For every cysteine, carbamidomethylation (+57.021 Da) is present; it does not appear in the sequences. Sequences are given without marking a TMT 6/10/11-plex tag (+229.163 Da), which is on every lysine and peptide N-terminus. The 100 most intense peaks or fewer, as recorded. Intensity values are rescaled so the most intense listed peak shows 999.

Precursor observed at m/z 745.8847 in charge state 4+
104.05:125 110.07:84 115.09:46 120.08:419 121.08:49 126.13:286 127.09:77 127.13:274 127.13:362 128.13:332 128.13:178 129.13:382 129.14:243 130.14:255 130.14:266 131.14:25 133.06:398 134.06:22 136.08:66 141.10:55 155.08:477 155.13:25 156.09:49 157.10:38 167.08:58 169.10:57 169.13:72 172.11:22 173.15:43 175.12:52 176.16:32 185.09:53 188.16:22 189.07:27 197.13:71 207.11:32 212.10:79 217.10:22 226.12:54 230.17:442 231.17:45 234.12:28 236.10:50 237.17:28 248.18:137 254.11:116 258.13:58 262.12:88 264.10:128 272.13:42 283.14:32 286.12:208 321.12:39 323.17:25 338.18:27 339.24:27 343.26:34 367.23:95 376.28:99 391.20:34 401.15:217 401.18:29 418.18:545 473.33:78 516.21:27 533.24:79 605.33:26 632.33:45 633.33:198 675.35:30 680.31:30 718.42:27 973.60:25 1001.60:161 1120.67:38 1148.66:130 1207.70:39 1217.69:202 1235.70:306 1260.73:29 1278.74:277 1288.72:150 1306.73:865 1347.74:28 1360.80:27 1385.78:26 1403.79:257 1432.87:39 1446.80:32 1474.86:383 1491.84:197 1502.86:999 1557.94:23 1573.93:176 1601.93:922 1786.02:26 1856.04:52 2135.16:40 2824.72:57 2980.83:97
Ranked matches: {"HGGYKFSAPVVPSSFNFGGPAPGMN": "99%"}
Modified residues: only the fixed ones; Calculated monoisotopic mass: 2979.5107 Da; Cleavages seen: 13 of 24; Source protein: Importin-7 (IPO7, O95373); Residues: 1014-1038; Taxon: Homo sapiens; Order taken from the database: G2-K5, P12-S13, S14-A21
Assignments: 104.05 -> immonium M; 110.07 -> immonium H; 120.08 -> immonium F; 121.08 -> immonium F isotope; 126.13 -> tag reporter; 127.09 -> GP-CO internal; 127.13 -> tag reporter; 127.13 -> tag reporter; 128.13 -> tag reporter; 128.13 -> tag reporter; 129.13 -> tag reporter; 129.14 -> tag reporter; 130.14 -> tag reporter; 130.14 -> tag reporter; 131.14 -> tag reporter; 133.06 -> y1; 134.06 -> y1 isotope; 136.08 -> immonium Y; 141.10 -> AP-CO internal; 155.08 -> GP internal; 156.09 -> GP internal isotope; 157.10 -> PS-CO internal; 167.08 -> PS-H2O internal; 169.10 -> AP internal; 169.13 -> PV-CO internal; 185.09 -> PS internal; 189.07 -> GM internal; 197.13 -> PV internal; 212.10 -> GGP internal; 226.12 -> GPA internal; 230.17 -> cleaved tag; 231.17 -> cleaved tag isotope; 234.12 -> FN-CO internal; 254.11 -> PSS-H2O internal; 262.12 -> FN internal; 264.10 -> y2; 272.13 -> PSS internal; 283.14 -> GGPA internal; 286.12 -> PGM internal; 321.12 -> y3; 323.17 -> GPAP internal; 339.24 -> a1; 367.23 -> b1; 401.15 -> y4-NH3; 418.18 -> y4; 533.24 -> PSSFN internal; 680.31 -> PSSFNF internal; 973.60 -> a5; 1001.60 -> b5; 1120.67 -> a6; 1148.66 -> b6; 1207.70 -> a7; 1217.69 -> b7-H2O; 1235.70 -> b7; 1278.74 -> a8; 1288.72 -> b8-H2O; 1306.73 -> b8; 1385.78 -> b9-H2O; 1403.79 -> b9; 1474.86 -> a10; 1502.86 -> b10; 1573.93 -> a11; 1601.93 -> b11; 1786.02 -> b13

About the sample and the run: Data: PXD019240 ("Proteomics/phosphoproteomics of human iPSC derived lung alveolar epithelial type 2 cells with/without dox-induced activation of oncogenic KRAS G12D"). The origin of the sample is Homo sapiens. Protease for the digest: trypsin. Run on Q Exactive HF-X. Multiply charged fragments may be listed at their singly charged m/z, since the data were charge-deconvoluted.